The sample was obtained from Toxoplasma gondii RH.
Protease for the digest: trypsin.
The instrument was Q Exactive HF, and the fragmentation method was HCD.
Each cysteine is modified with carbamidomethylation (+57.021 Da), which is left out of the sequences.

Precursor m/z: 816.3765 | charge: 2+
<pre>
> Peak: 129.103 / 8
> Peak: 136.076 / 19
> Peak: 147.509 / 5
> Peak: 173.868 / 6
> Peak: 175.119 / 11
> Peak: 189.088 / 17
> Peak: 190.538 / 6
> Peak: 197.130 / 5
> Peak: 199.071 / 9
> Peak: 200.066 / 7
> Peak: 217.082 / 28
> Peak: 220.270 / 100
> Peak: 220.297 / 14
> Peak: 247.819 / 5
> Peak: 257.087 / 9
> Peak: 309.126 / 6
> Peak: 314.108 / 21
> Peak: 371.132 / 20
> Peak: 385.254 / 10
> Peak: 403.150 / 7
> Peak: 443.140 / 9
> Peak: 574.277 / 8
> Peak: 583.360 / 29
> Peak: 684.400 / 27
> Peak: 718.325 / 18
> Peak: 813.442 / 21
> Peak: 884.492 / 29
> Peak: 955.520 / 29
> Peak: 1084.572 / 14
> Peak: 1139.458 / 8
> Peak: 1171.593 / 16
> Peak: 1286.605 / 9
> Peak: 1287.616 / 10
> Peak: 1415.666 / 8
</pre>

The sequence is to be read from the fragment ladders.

With a charge of 2+, the precursor at m/z 816.3765 amounts to 1630.738 Da as a neutral molecule.

For the y series, read from the C-terminus and start from water plus a proton (19.018):
y1 175.119: +156.101 = R
y3 385.254: +210.135 = a gap, perhaps L/I + P
y5 583.360: +198.106 = a gap, perhaps P + T
y6 684.400: +101.040 = T
y7 813.442: +129.042 = E
y8 884.492: +71.050 = A
y9 955.520: +71.028 = A
y10 1084.572: +129.052 = E
y11 1171.593: +87.021 = S
y12 1286.605: +115.012 = D
y13 1415.666: +129.061 = E
MH+ minus the last y ion: 216.08 = a gap, perhaps D + T, or E + S

Together the steps give [gap 216.08]EDSEAAET[gap 198.106][gap 210.135]R, with each open stretch written as its mass.

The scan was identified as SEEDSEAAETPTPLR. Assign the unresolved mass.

216.08 = SE (calculated 216.075)
198.106 = PT (calculated 198.100)
210.135 = PL (calculated 210.137)
The peptide's calculated mass is 1630.732 Da.

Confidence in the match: 99%
Fragment annotation:
175.119: y1
189.088: a2
199.071: b2-H2O
217.082: b2
385.254: y3
443.140: b4-H2O
583.360: y5
684.400: y6
813.442: y7
884.492: y8
955.520: y9
1084.572: y10
1171.593: y11
1286.605: y12
1287.616: y12 M+1
1415.666: y13